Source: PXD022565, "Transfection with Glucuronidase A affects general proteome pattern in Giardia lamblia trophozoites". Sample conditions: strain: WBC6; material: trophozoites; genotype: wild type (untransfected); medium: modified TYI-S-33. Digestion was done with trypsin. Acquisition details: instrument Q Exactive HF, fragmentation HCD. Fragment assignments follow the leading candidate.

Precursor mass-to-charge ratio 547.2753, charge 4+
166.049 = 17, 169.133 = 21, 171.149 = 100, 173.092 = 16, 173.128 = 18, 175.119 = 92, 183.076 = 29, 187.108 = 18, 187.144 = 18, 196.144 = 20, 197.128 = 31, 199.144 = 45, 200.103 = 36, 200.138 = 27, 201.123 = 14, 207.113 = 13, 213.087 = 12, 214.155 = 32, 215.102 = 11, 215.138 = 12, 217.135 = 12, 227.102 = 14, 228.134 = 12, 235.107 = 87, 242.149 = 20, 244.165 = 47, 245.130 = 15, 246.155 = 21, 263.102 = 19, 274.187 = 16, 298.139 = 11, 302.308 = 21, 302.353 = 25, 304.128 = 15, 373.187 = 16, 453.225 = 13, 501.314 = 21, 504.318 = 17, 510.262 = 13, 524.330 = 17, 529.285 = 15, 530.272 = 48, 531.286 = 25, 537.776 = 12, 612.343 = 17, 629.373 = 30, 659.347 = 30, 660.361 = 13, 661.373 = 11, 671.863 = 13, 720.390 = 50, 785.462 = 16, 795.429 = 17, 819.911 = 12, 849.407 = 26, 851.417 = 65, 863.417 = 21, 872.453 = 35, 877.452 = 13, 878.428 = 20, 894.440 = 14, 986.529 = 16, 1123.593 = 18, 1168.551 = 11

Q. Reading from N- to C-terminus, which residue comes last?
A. That is arginine (R).

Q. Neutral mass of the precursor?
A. 2185.072 Da, the result of (m/z minus 1.00728) times 4.

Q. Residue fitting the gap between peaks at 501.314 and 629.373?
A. The step is 128.059; glutamine (Q) has residue mass 128.059 and matches it.

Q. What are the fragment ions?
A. 171.149 a2, 175.119 y1, 199.144 b2, 274.187 y2, 501.314 y4, 612.343 y5-NH3, 629.373 y5, 785.462 y7, 819.911 y14^2, 863.417 y15^2, 986.529 y9, 1123.593 y10

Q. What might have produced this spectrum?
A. VVDFSSQYHHNSGVQNLVR
ID confidence: 0.99

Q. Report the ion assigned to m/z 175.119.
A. The ion y1 accounts for m/z 175.119: the last residue (R), charge 1+.

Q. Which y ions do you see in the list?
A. y1, y2, y4, y5, y7, y9, y10, y14 and y15.

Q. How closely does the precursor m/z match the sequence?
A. The calculated m/z equals 547.2739; accordingly, the error equals +2.6 ppm.